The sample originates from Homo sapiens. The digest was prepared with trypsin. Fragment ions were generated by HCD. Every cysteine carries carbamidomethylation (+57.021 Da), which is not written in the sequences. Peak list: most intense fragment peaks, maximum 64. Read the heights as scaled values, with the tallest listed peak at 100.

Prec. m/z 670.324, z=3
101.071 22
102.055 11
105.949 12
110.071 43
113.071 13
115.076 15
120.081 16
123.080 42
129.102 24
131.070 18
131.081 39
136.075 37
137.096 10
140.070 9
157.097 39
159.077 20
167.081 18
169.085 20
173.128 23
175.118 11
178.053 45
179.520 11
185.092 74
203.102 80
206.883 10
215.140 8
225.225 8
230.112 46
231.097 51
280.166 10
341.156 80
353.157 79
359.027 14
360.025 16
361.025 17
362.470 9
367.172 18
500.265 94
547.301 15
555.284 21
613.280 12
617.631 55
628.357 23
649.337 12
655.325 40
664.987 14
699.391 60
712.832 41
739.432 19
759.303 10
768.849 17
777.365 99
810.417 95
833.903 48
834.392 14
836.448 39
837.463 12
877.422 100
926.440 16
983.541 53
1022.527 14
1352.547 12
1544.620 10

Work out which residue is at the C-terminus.
Arginine, R.

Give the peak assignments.
102.055 imm E, 110.071 imm H, 131.081 a2, 159.077 b2, 175.118 y1, 500.265 y4, 555.284 y9++, 613.280 int. PSIEDA, 617.631 y16+++, 628.357 y5, 655.325 y11++, 699.391 y6, 712.832 y12++, 768.849 y13-NH3++, 777.365 y13++, 833.903 y14++, 836.448 y7, 877.422 y15++, 1022.527 y8

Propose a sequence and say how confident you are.
GTPSIEDAESWHAKPMPR (confidence 99%)